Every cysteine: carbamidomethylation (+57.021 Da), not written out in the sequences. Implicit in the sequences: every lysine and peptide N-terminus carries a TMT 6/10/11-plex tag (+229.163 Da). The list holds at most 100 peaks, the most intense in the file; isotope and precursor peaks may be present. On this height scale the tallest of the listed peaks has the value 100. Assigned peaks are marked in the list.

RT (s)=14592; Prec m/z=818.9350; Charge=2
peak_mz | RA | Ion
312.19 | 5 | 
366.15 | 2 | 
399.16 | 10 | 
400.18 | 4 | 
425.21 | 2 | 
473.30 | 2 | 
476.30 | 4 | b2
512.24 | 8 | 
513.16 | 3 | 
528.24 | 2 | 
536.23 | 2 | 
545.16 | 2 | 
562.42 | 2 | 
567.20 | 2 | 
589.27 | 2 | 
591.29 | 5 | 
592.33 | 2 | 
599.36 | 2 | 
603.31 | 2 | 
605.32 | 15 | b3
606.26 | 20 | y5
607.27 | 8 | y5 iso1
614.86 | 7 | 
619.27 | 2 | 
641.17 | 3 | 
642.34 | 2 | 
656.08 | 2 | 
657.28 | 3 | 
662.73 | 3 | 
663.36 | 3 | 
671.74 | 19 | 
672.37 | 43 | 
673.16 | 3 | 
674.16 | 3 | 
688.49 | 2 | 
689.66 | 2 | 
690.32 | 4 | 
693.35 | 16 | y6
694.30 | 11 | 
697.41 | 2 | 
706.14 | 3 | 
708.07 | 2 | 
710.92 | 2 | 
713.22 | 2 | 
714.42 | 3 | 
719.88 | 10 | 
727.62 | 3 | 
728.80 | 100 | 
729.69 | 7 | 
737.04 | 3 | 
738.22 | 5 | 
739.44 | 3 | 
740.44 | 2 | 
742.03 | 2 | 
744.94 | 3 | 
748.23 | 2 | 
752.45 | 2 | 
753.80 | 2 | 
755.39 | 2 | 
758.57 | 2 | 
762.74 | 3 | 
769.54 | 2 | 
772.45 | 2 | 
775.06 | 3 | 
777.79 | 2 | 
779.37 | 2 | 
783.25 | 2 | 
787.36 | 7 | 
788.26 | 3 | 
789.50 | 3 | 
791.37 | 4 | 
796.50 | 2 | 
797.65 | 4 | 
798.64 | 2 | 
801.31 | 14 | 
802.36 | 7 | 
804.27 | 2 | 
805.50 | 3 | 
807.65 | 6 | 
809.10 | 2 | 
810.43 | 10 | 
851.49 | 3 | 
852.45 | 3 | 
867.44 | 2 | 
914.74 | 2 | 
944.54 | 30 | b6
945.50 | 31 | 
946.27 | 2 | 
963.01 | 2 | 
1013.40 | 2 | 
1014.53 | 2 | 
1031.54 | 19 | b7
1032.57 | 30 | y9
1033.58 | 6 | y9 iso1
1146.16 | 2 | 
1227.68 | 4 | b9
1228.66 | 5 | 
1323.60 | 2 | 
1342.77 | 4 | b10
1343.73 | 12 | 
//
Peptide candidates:
* VFEPLESPVDLY | almost certain, 99%
Mods: only the fixed ones
Elemental formula: C75[13C]4H118N13[15N]O23
Monoisotopic mass: 1635.8599 Da
Precursor error: -2.7 ppm
Matched intensity: 24%
Backbone bonds with an ion: 6 of 11
From protein: Integrin beta-4 (Itgb4, Q64632)
Residues: 122-133
Species: Rattus norvegicus
Precursor neutral mass: 1635.855 Da
Specificity: one end was not made by the enzyme
Residues the ladder does not order: V1-F2, P4-E6, P8-V9, L11-Y12

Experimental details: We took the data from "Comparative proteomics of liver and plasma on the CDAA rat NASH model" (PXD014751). In terms of species, the sample is from Rattus norvegicus. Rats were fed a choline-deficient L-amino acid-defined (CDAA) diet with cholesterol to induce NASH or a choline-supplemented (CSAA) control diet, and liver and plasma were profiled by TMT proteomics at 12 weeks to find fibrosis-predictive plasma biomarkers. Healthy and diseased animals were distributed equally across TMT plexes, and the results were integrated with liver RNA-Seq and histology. Sample details: strain: Han Wistar (RjHan:WI); time: 12 weeks on diet; diet: CDAA and CSAA animals mixed in one TMT plex. Enzyme used for proteolysis: trypsin. Fragmentation by CID; spectra measured on Orbitrap Fusion Lumos. Fragment masses are of low resolution, good to about 0.5 m/z.